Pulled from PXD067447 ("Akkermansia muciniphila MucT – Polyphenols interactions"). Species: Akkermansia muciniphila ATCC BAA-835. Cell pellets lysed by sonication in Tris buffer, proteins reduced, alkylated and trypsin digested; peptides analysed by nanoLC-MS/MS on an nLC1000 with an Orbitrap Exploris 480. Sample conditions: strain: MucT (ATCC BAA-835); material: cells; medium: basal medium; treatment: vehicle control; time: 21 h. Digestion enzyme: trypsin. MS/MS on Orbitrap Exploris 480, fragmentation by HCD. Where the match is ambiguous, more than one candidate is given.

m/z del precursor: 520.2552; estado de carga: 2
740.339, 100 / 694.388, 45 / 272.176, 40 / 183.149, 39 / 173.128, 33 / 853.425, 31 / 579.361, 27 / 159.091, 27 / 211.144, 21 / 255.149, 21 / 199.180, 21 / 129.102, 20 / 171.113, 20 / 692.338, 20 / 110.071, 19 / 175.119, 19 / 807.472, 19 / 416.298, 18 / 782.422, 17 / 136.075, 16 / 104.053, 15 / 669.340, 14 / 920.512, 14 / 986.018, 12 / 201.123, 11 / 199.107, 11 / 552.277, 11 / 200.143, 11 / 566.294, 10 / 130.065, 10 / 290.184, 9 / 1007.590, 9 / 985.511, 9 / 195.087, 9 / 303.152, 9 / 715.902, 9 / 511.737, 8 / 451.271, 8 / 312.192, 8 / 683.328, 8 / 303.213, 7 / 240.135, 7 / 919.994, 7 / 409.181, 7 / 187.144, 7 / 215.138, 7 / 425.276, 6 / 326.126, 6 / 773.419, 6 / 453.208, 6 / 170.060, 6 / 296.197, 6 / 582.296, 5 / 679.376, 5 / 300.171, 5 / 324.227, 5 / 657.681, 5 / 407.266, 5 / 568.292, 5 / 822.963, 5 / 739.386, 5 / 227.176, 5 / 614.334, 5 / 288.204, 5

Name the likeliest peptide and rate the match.
1) WLGMVYDR | 0.99

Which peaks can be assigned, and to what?
175.119 is y1, 453.208 is y3, 552.277 is y4, 740.339 is y6, 853.425 is y7, 300.171 is b2, 272.176 is a2, 511.737 is p-NH3++, 104.053 is imm M, 136.075 is imm Y, 159.091 is imm W
Likely interfering peptide: TPIITVMGHVDHGKTSLLDYIRK (5+), giving 199.107 is b2, 303.213 is y2, 312.192 is b3, 416.298 is y3, 425.276 is b4, 579.361 is y4, 694.388 is y5, 807.472 is y6, 1007.590 is y8